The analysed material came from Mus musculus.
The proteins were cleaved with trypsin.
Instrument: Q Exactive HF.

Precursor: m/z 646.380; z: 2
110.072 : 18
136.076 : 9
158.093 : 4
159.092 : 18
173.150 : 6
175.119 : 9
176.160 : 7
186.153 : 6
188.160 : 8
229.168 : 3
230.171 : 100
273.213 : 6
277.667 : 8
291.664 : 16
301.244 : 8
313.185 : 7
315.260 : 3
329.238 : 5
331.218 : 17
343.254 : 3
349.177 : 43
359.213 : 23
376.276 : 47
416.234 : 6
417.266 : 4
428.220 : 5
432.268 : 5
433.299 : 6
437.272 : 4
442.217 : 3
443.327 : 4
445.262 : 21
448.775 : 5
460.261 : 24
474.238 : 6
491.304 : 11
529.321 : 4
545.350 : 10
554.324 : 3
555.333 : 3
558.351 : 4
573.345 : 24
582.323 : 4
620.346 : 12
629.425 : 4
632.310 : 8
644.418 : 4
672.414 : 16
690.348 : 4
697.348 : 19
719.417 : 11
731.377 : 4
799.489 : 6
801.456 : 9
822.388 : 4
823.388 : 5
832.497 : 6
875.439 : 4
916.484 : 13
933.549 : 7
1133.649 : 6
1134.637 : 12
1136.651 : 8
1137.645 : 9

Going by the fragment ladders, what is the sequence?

The precursor appears at m/z 646.380 with charge 2+; its neutral mass is 1290.745 Da.

The y ladder begins at 19.018 (water plus a proton) and is read from the C-terminus:
y1 376.276: +357.258 = K(+229.16)
y2 491.304: +115.028 = D
y3 620.346: +129.042 = E
y4 719.417: +99.071 = V
y5 832.497: +113.080 = L/I
y6 933.549: +101.052 = T
From the final y ion to the full peptide (MH+): 358.20 = E with the terminal +229.16

Stepping through the b ions from the N-terminus, beginning from a proton (1.007):
b1 359.213: +358.206 = E with the terminal +229.16
b2 460.261: +101.048 = T
b3 573.345: +113.084 = L/I
b4 672.414: +99.069 = V
b5 801.456: +129.042 = E
b6 916.484: +115.028 = D
The last b ion falls 357.26 short of MH+ minus water, which corresponds to K(+229.16)

Matched to [TMT6plex]-ETLVEDK[TMT6plex], 1290.744 Da calc. The ladders do not distinguish L from I.

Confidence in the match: 99%
Matched peaks: intact tag = 230.171, a1+ = 331.218, b1+ = 359.213, y1+ = 376.276, a2+ = 432.268, b2+ = 460.261, y2+ = 491.304, a3+ = 545.350, b3-H2O+ = 555.333, b3+ = 573.345, y3+ = 620.346, a4+ = 644.418, b4+ = 672.414, y4+ = 719.417, b5+ = 801.456, y5+ = 832.497, b6+ = 916.484, y6+ = 933.549